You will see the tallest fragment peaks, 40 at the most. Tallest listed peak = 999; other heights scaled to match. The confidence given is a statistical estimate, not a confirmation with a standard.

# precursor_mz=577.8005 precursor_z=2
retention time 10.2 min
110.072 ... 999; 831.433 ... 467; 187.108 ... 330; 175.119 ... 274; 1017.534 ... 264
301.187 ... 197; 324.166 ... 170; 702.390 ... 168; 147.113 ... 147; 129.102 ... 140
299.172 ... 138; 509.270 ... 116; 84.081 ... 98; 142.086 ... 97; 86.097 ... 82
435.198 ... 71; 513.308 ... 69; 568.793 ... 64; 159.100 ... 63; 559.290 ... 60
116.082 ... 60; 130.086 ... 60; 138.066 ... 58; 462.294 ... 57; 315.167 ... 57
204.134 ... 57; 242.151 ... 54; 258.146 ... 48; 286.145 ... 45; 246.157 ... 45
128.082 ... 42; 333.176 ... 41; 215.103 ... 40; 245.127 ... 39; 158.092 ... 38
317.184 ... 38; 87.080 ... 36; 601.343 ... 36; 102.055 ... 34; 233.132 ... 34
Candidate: HK(+58.01)ETQNALR
Match probability: 75%
Other contenders: none found
Neutral mass: 1153.586 Da
Marked peaks:
110.072 ... 999 = imm(H); 831.433 ... 467 = y7; 187.108 ... 330 = unassigned; 175.119 ... 274 = y1; 1017.534 ... 264 = y8
301.187 ... 197 = unassigned; 324.166 ... 170 = b2; 702.390 ... 168 = y6; 147.113 ... 147 = unassigned; 129.102 ... 140 = unassigned
299.172 ... 138 = internal-NAL; 509.270 ... 116 = y8²⁺; 84.081 ... 98 = unassigned; 142.086 ... 97 = unassigned; 86.097 ... 82 = imm(L/I)
435.198 ... 71 = b3-H2O; 513.308 ... 69 = unassigned; 568.793 ... 64 = prec-H2O²⁺; 159.100 ... 63 = unassigned; 559.290 ... 60 = unassigned
116.082 ... 60 = unassigned; 130.086 ... 60 = unassigned; 138.066 ... 58 = unassigned; 462.294 ... 57 = unassigned; 315.167 ... 57 = unassigned
204.134 ... 57 = unassigned; 242.151 ... 54 = unassigned; 258.146 ... 48 = unassigned; 286.145 ... 45 = unassigned; 246.157 ... 45 = unassigned
128.082 ... 42 = unassigned; 333.176 ... 41 = unassigned; 215.103 ... 40 = unassigned; 245.127 ... 39 = unassigned; 158.092 ... 38 = y1-NH3
317.184 ... 38 = unassigned; 87.080 ... 36 = unassigned; 601.343 ... 36 = y5; 102.055 ... 34 = imm(E); 233.132 ... 34 = unassigned

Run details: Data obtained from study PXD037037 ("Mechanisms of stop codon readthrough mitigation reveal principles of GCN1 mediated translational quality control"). The study's record names Caenorhabditis elegans and Homo sapiens. Cleavage enzyme: trypsin. The measurements used Q Exactive HF as the mass spectrometer and HCD for fragmentation.